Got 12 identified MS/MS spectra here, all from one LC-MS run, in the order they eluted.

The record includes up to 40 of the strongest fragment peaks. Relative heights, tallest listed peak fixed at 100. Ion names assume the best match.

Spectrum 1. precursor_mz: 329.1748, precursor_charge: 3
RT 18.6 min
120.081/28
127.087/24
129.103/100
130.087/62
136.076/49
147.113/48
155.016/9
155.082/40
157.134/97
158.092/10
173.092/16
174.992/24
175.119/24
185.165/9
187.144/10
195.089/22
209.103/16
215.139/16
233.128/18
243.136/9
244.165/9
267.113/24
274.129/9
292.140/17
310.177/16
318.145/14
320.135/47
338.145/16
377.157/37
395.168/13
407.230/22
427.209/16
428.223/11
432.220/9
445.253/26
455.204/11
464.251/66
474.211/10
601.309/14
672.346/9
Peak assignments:
147.113	y1+ +K
310.177	y2+ +Y
407.230	y3+ +P
464.251	y4+ +G
601.309	y5+ +H
672.346	y6+ +A
129.103	y1-H2O+
130.087	y1-NH3+
157.134	a2+
292.140	internal-HGP
318.145	internal-GPY
320.135	internal-EAH-H2O
338.145	internal-EAH
395.168	internal-EAHG
455.204	internal-HGPY
136.076	imm. Y
Suggested sequence: AIEAHGPYK (prob. 99%)
Molecular formula: C45H68N12O13 | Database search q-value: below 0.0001 | Order not shown by the fragments: A1-E3

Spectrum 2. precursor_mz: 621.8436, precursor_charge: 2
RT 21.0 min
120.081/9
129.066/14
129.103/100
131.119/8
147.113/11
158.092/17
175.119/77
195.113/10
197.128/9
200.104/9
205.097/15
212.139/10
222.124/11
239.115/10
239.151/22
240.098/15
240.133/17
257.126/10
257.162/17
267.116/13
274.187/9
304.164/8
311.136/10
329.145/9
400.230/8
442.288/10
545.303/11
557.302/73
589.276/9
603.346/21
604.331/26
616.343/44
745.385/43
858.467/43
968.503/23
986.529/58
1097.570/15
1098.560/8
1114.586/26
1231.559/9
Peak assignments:
175.119	y1+ +R
304.164	y2+ +E
545.303	y4+ +QI
616.343	y5+ +A
745.385	y6+ +E
858.467	y7+ +I
986.529	y8+ +Q
1114.586	y9+ +Q
257.162	b2+ +KQ
158.092	y1-NH3+
1097.570	y9-NH3+
239.151	b2-H2O+
240.133	b2-NH3+
200.104	internal-AQ
257.126	internal-QQ
311.136	internal-EAQ-H2O
329.145	internal-EAQ
Suggested sequence: KQQIEAQIER (prob. 99%)
Molecular formula: C52H91N17O18 | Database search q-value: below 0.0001 | Order not shown by the fragments: Q7-I8

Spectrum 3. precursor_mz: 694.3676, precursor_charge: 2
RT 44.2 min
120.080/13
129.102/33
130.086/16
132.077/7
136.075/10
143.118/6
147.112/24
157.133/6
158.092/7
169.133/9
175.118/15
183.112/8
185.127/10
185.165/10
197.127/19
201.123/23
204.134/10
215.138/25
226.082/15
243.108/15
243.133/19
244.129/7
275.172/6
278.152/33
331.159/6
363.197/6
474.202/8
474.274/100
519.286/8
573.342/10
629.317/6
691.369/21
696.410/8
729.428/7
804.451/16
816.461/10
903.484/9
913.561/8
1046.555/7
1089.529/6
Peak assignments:
147.112	y1+ +K
278.152	y2+ +M
474.274	y4+ +PV
573.342	y5+ +V
729.428	y7+ +GV
816.461	y8+ +S
903.484	y9+ +S
243.133	b2+ +IE
129.102	y1-H2O+
130.086	y1-NH3+
215.138	a2+
169.133	internal-VP-CO
197.127	internal-VP
243.108	internal-NQ
244.129	internal-SGV
331.159	internal-SSGV
Suggested sequence: IENQSSGVVPVMK (prob. 99%)
Molecular formula: C59H102N16O20S | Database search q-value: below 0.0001 | Order not shown by the fragments: I1-E2, N3-Q4, G7-V8, P10-V11
Probable co-eluting peptide: IASANQLTAGVTSR [z=2] - y1+ 175.118, b2+ 185.127, y3+ 363.197, y5+ 519.286, y7+ 691.369, y8+ 804.451, y10+ 1046.555

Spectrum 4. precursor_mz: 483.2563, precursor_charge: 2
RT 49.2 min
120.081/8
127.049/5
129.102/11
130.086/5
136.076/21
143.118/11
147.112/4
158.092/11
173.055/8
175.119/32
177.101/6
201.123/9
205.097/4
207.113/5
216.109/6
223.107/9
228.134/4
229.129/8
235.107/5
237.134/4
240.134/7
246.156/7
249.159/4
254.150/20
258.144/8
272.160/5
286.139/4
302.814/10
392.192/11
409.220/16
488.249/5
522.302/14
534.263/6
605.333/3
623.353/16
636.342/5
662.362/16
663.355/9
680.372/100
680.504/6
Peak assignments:
175.119	y1+ +R
246.156	y2+ +A
409.220	y3+ +Y
522.302	y4+ +L
623.353	y5+ +T
680.372	y6+ +G
173.055	b2+ +DG
286.139	b3+ +I
158.092	y1-NH3+
229.129	y2-NH3+
392.192	y3-NH3+
662.362	y6-H2O+
258.144	a3+
207.113	internal-YA-CO
228.134	internal-GIG
235.107	internal-YA
254.150	internal-IGT-H2O
272.160	internal-IGT
136.076	imm. Y
Suggested sequence: DGIGTLYAR (prob. 99%)
Molecular formula: C42H68N12O14 | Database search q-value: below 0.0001 | Order not shown by the fragments: D1-G2

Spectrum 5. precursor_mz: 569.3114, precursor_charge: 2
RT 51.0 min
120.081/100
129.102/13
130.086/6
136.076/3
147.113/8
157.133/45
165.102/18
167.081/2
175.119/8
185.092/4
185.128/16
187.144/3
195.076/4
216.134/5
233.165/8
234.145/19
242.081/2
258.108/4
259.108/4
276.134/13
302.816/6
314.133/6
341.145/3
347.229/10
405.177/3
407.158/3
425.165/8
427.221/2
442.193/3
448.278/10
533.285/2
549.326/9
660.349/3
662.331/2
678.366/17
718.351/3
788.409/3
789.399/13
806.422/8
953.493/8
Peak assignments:
147.113	y1+ +K
234.145	y2+ +S
347.229	y3+ +L
448.278	y4+ +T
549.326	y5+ +T
678.366	y6+ +E
806.422	y7+ +Q
953.493	y8+ +F
185.128	b2+ +AL
129.102	y1-H2O+
130.086	y1-NH3+
216.134	y2-H2O+
660.349	y6-H2O+
788.409	y7-H2O+
789.399	y7-NH3+
157.133	a2+
258.108	internal-QE
276.134	internal-FQ
405.177	internal-FQE
120.081	imm. F
Suggested sequence: ALFQETTLSK (prob. 99%)
Molecular formula: C51H84N12O17 | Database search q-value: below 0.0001 | Order not shown by the fragments: A1-L2

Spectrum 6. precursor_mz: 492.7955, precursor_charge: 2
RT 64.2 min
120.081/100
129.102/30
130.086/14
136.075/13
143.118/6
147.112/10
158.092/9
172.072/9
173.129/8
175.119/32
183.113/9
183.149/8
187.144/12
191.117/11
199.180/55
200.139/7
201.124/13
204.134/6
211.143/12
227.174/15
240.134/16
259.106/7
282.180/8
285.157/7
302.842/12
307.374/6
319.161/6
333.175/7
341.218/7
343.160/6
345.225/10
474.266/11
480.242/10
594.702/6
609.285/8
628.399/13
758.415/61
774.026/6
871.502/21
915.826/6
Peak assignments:
175.119	y1+ +R
345.225	y3+ +IG
474.266	y4+ +E
758.415	y7+ +GNI
871.502	y8+ +L
227.174	b2+ +IL
158.092	y1-NH3+
199.180	a2+
285.157	internal-LGN
Suggested sequence: ILGNIEIGR (prob. 98%)
Molecular formula: C43H77N13O13 | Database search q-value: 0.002 | Order not shown by the fragments: G3-I5, I7-G8

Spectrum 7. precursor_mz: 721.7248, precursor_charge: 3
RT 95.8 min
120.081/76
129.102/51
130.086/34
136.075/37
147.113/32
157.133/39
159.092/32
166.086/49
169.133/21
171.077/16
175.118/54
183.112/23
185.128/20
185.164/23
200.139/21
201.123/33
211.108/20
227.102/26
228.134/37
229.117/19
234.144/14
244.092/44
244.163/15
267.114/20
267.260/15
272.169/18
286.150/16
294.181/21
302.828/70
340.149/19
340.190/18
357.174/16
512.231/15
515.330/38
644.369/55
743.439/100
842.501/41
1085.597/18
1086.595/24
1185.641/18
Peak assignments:
175.118	y1+ +R
515.330	y4+ +VIQ
644.369	y5+ +E
743.439	y6+ +V
842.501	y7+ +V
1085.597	y9+ +DQ
512.231	b5+
286.150	y2-NH3+
183.112	b2-CH4SO+
Suggested sequence: VM[Oxidation]GHAKPELVDQVVEVIQR (prob. 90%)
Molecular formula: C94H159N27O29S | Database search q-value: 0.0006 | Order not shown by the fragments: V1-A5, K6-V10, D11-Q12, V16-Q18

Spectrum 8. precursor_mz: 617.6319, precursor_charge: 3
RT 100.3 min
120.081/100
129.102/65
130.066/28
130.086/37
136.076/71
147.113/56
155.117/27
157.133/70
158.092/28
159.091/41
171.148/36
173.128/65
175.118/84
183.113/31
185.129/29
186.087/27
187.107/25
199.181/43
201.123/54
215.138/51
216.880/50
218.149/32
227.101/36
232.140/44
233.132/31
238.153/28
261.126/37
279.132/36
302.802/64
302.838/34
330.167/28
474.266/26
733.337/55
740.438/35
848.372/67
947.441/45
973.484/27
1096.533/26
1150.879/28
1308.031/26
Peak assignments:
175.118	y1+ +R
232.140	y2+ +G
474.266	y4+ +IE
848.372	y8+
947.441	y9+ +V
201.123	b2+ +VT
158.092	y1-NH3+
183.113	b2-H2O+
173.128	a2+
330.167	internal-SEL
Suggested sequence: VTSELC[Carbamidomethyl]TIVDDGSIEGR (prob. 90%)
Molecular formula: C75H127N21O31S | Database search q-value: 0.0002 | Order not shown by the fragments: V1-T2, S3-I8, D10-S13, I14-E15

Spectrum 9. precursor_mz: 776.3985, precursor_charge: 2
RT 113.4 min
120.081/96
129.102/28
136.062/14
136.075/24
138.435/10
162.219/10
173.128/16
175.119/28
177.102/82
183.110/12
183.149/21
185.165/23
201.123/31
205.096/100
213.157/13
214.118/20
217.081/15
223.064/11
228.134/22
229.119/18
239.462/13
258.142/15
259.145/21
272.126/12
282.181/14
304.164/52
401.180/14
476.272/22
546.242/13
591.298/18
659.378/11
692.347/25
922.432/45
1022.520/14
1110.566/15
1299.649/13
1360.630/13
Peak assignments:
476.272	y4+
591.298	y5+ +D
692.347	y6+ +T
922.432	y8+ +TE
205.096	b2+ +GF
304.164	b3+ +V
129.102	y1-H2O+
258.142	y2-H2O+
177.102	a2+
173.128	internal-VT-CO
183.110	internal-VT-H2O
185.165	internal-VL-CO
201.123	internal-VT
213.157	internal-VL
214.118	internal-NV
217.081	internal-TD
228.134	internal-LN
120.081	imm. F
Suggested sequence: GFVLNVTETDSIEK (prob. 90%)
Molecular formula: C68H110N16O25 | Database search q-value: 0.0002 | Order not shown by the fragments: G1-F2, L4-V6, T7-E8, S11-K14

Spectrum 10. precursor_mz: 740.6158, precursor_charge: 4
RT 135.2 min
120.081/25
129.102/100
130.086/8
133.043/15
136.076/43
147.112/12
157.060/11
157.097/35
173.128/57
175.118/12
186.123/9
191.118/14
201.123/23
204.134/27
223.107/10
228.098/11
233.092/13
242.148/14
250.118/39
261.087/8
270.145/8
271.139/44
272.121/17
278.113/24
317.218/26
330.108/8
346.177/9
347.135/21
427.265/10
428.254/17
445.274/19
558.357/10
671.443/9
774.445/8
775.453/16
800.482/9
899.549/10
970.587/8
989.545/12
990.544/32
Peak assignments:
147.112	y1+ +K
204.134	y2+ +G
317.218	y3+ +L
445.274	y4+ +Q
558.357	y5+ +I
671.443	y6+ +L
800.482	y7+ +E
899.549	y8+ +V
970.587	y9+ +A
157.097	b2+ +GV
271.139	b3+ +N
130.086	y1-NH3+
186.123	y2-H2O+
427.265	y4-H2O+
428.254	y4-NH3+
129.102	a2+
173.128	internal-SI-CO
201.123	internal-SI
242.148	internal-IQ
250.118	internal-NY-CO
278.113	internal-NY
133.043	imm. C(cam)
136.076	imm. Y
Suggested sequence: GVNYSISSAC[Carbamidomethyl]STSAHC[Carbamidomethyl]IGHAVELIQLGK (prob. 90%)
Molecular formula: C125H203N37O42S2 | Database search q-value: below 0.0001 | Order not shown by the fragments: G1-V2, Y4-H19

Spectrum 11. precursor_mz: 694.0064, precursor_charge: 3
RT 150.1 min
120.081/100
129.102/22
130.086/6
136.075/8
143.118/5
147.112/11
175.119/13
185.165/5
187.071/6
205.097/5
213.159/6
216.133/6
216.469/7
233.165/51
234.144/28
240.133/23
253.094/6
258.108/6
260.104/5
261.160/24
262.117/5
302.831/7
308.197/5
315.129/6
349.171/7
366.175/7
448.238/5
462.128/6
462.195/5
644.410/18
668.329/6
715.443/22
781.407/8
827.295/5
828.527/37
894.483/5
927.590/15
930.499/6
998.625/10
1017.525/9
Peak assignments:
147.112	y1+ +K
234.144	y2+ +S
349.171	y3+ +D
448.238	y4+ +V
668.329	y6+ +GY
781.407	y7+ +I
894.483	y8+ +I
261.160	b2+ +FL
129.102	y1-H2O+
130.086	y1-NH3+
216.133	y2-H2O+
233.165	a2+
185.165	internal-LV-CO
187.071	internal-EG
213.159	internal-LV
253.094	internal-DH
260.104	internal-VC[Carbamidomethyl]
366.175	internal-IDH
462.128	internal-C[Carbamidomethyl]EGD
120.081	imm. F
136.075	imm. Y
Suggested sequence: FLVC[Carbamidomethyl]EGDIDHIIGYVDSK (prob. 90%)
Molecular formula: C93H142N22O30S | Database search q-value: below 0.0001 | Order not shown by the fragments: F1-L2, V3-H10, G13-Y14
Probable co-eluting peptide: FGGEAVLAGSIIVR [z=2] - y1+ 175.119, b2+ 205.097, b3+ 262.117, b5+ 462.195, y6+ 644.410, y7+ 715.443, y8+ 828.527, y9+ 927.590

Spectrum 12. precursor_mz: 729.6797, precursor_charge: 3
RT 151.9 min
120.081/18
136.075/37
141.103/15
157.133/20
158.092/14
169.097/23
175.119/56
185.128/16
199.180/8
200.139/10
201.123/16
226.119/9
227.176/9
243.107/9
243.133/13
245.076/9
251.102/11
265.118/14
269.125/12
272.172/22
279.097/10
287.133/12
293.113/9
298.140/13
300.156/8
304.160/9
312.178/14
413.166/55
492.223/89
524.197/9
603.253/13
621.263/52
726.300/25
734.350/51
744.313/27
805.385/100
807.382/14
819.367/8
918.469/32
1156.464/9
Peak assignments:
175.119	y1+ +R
304.160	y2+ +E
492.223	y4+ +GM
621.263	y5+ +E
734.350	y6+ +L
805.385	y7+ +A
918.469	y8+ +L
744.313	b7+
1156.464	b11+
158.092	y1-NH3+
287.133	y2-NH3+
603.253	y5-H2O+
726.300	b7-H2O+
141.103	internal-PA-CO
157.133	internal-LA-CO
169.097	internal-PA
185.128	internal-LA
199.180	internal-LL-CO
201.123	internal-SL
226.119	internal-QP
227.176	internal-LL
243.107	internal-NQ
243.133	internal-LE
245.076	internal-ED
298.140	internal-PAE
300.156	internal-LEG
413.166	internal-PAED
Suggested sequence: ESLGDNQPAEDLLALEGMER (prob. 90%)
Molecular formula: C90H147N25O36S | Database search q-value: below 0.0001 | Order not shown by the fragments: E1-Q7, P8-D11, G17-M18

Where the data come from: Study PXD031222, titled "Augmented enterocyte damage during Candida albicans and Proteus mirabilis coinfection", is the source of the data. The study's record names Candida albicans and Proteus mirabilis HI4320. Peptides were produced with trypsin as the protease. Run on Q Exactive HF.